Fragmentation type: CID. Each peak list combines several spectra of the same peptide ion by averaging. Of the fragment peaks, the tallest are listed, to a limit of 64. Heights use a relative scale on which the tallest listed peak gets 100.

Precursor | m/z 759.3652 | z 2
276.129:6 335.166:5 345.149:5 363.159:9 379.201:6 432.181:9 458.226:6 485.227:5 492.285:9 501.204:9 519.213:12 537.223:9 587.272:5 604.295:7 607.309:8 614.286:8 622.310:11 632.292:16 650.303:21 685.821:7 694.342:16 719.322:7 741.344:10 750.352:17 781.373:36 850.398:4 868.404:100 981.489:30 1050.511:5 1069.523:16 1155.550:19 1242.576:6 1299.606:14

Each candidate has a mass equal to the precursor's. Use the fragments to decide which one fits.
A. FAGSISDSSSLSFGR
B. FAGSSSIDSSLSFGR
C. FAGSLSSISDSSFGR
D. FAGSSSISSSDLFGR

D

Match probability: 0.99
Fragment matches:
ion	m/z
y8	868.404
y7	781.373
y9	981.489
b7	650.303
y11	1155.550
precursor-H2O 2+	750.352
b7-H2O	632.292
y6	694.342
y13	1299.606
b6-H2O	519.213
a7	622.310
y4	492.285
b4	363.159
b6	537.223
b5-H2O	432.181
y5	607.309
y14 2+	685.821
b8-H2O	719.322
b3	276.129
y3	379.201
y12	1242.576
a4	335.166
y10-H2O	1050.511
b4-H2O	345.149
y8-H2O	850.398